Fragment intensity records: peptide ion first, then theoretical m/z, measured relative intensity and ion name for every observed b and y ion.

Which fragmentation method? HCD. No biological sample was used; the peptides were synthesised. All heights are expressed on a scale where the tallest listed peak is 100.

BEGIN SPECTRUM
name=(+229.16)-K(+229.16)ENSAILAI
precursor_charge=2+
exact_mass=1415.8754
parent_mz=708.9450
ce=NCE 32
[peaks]
607.88;100 "b7²⁺"
551.34;99 "b6²⁺"
643.40;57 "b8²⁺"
494.80;47 "b5²⁺"
203.14;5 "y2"
459.28;5 "b4²⁺"
1101.67;5 "b6"
988.58;4 "b5"
132.10;1 "y1"
316.22;1 "y3"
1214.75;1 "b7"
END SPECTRUM

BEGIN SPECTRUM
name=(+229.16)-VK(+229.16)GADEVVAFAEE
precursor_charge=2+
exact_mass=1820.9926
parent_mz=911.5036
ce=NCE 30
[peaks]
664.40;100 "b9²⁺"
628.88;55 "b8²⁺"
579.35;37 "b7²⁺"
737.94;32 "b10²⁺"
773.46;21 "b11²⁺"
529.82;16 "b6²⁺"
837.98;11 "b12²⁺"
1157.69;6 "b7"
1256.76;6 "b8"
929.58;5 "b5"
1327.80;4 "b9"
148.06;3 "y1"
277.10;3 "y2"
348.14;3 "y3"
495.21;3 "y4"
1058.62;3 "b6"
566.25;2 "y5"
329.24;1 "b1"
686.50;1 "b2"
1474.87;1 "b10"
END SPECTRUM

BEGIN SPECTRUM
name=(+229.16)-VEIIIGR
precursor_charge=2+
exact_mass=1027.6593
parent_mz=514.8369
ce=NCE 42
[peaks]
571.37;100 "b3"
458.28;73 "b2"
175.12;58 "y1"
684.45;42 "b4"
329.24;20 "b1"
700.44;17 "y6"
232.14;15 "y2"
345.22;11 "y3"
797.53;7 "b5"
END SPECTRUM

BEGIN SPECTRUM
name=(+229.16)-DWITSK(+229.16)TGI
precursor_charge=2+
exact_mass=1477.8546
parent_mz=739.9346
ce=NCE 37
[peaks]
345.20;100 "b1"
531.28;52 "b2"
835.51;39 "y6"
644.36;37 "b3"
595.35;30 "b6²⁺"
734.46;22 "y5"
645.88;20 "b7²⁺"
1134.67;19 "y8"
674.39;18 "b8²⁺"
745.41;18 "b4"
948.59;14 "y7"
647.43;12 "y4"
832.44;7 "b5"
END SPECTRUM

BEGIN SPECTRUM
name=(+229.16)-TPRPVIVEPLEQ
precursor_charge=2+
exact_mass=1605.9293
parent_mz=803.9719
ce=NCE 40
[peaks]
561.35;100 "b8²⁺"
609.87;92 "b9²⁺"
147.08;45 "y1"
496.83;38 "b7²⁺"
331.22;36 "b1"
1121.69;35 "b8"
447.29;34 "b6²⁺"
486.26;18 "y4"
666.42;17 "b10²⁺"
893.58;15 "b6"
276.12;12 "y2"
584.37;12 "b3"
992.65;10 "b7"
730.94;9 "b11²⁺"
1276.73;7 "y11"
780.49;6 "b5"
389.20;3 "y3"
1331.82;2 "b10"
1460.87;2 "b11"
1218.74;1 "b9"
END SPECTRUM

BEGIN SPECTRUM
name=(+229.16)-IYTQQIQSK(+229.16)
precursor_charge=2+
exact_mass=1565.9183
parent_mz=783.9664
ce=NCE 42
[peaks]
343.25;100 "b1"
506.32;54 "b2"
463.31;51 "y2"
376.28;50 "y1"
591.37;49 "y3"
863.48;49 "b5"
735.42;38 "b4"
607.37;33 "b3"
704.45;26 "y4"
976.57;15 "b6"
832.51;13 "y5"
1224.68;11 "y8"
1061.62;9 "y7"
960.57;8 "y6"
1104.63;6 "b7"
1191.66;3 "b8"
END SPECTRUM

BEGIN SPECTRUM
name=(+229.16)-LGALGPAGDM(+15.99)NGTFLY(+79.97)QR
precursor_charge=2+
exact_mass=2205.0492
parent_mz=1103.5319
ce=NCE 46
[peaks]
471.31;100 "b3"
400.28;99 "b2"
343.25;44 "b1"
175.12;43 "y1"
641.42;34 "b5"
584.40;28 "b4"
806.36;13 "y5"
303.18;12 "y2"
981.56;11 "b9"
546.21;9 "y3"
809.51;8 "b7"
659.29;5 "y4"
964.43;5 "y7"
1078.47;3 "y8"
738.47;2 "b6"
866.53;2 "b8"
907.41;2 "y6"
END SPECTRUM

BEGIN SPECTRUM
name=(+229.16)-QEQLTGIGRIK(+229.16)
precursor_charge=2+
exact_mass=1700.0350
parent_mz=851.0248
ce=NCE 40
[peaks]
358.23;100 "b1"
376.28;95 "y1"
615.33;92 "b3"
487.27;83 "b2"
1343.82;54 "y10"
973.64;52 "y7"
1214.78;52 "y9"
728.41;45 "b4"
886.48;40 "b6"
829.46;36 "b5"
1086.72;32 "y8"
872.59;31 "y6"
606.85;28 "b9²⁺"
489.36;26 "y2"
999.57;25 "b7"
702.48;18 "y4"
1056.59;16 "b8"
1212.69;14 "b9"
607.89;11 "y9²⁺"
END SPECTRUM

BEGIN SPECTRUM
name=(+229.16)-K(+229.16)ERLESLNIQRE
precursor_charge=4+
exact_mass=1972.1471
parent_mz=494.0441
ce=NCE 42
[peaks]
476.96;100 "b8³⁺"
432.22;80 "y3"
714.93;78 "b8²⁺"
659.35;73 "y5"
545.30;61 "y4"
372.24;59 "b5³⁺"
601.37;50 "b6²⁺"
401.25;47 "b6³⁺"
557.85;39 "b5²⁺"
291.53;37 "b3³⁺"
358.74;29 "b2²⁺"
438.94;29 "b7³⁺"
657.91;29 "b7²⁺"
304.16;28 "y2"
859.46;28 "y7"
148.06;18 "y1"
557.34;15 "b10³⁺"
772.43;15 "y6"
294.22;13 "b1²⁺"
436.79;12 "b3²⁺"
514.65;7 "b9³⁺"
629.35;7 "y10²⁺"
493.33;5 "b4²⁺"
329.22;4 "b4³⁺"
716.47;4 "b2"
771.47;4 "b9²⁺"
988.51;4 "y8"
1101.59;4 "y9"
END SPECTRUM

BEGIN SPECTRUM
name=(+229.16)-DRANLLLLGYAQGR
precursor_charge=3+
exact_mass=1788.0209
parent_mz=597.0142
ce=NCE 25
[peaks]
651.32;100 "y6"
569.86;98 "b8²⁺"
513.32;84 "b7²⁺"
764.40;59 "y7"
456.78;56 "b6²⁺"
877.49;37 "y8"
715.42;23 "b11²⁺"
679.90;19 "b10²⁺"
594.30;16 "y5"
400.23;15 "b5²⁺"
1025.63;14 "b7"
431.24;13 "y4"
175.12;12 "y1"
779.45;12 "b12²⁺"
912.55;12 "b6"
343.69;9 "b4²⁺"
990.57;9 "y9"
382.71;8 "y7²⁺"
807.96;7 "b13²⁺"
799.46;6 "b5"
251.15;5 "b2²⁺"
360.20;5 "y3"
345.20;4 "b1"
439.25;4 "y8²⁺"
232.14;3 "y2"
722.92;3 "y13²⁺"
1195.74;3 "b9"
297.65;2 "y5²⁺"
END SPECTRUM

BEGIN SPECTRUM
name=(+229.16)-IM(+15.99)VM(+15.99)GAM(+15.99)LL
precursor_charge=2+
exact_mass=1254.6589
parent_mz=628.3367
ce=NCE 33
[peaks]
864.45;100 "b6"
793.41;57 "b5"
1011.49;55 "b7"
245.19;36 "y2"
589.36;27 "b3"
736.39;27 "b4"
392.22;14 "y3"
490.29;11 "b2"
343.25;7 "b1"
132.10;5 "y1"
1124.57;5 "b8"
END SPECTRUM